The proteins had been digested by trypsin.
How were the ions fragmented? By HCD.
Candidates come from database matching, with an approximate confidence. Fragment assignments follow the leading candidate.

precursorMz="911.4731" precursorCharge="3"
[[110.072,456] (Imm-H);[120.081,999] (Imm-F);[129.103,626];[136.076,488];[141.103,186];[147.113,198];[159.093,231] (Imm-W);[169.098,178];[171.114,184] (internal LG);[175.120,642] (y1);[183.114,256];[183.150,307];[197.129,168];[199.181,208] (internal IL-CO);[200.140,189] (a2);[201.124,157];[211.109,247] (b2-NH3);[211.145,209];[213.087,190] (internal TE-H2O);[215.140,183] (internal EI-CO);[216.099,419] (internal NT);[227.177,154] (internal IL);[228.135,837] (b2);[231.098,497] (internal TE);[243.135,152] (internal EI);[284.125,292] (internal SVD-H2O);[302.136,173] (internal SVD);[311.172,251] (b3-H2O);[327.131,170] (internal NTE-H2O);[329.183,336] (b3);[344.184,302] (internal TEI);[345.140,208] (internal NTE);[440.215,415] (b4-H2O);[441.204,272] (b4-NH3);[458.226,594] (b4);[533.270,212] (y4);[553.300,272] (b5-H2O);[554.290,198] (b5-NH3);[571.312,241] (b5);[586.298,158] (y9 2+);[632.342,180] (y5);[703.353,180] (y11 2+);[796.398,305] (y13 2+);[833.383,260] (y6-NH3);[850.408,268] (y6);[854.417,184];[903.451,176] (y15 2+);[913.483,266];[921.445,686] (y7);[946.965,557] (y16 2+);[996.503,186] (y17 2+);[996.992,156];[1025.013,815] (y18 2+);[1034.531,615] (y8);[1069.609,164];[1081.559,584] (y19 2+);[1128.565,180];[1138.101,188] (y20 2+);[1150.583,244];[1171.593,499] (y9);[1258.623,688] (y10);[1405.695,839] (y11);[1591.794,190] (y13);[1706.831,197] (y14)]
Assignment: LNTEILGVSVDSVFSHLAW[Dioxidation]VQTER
Match confidence: 75%
Next best: INTEILGVSVDSVFSHLAW[Dioxidation]VQTER (prob. 15%)
Measured neutral mass: 2731.397 Da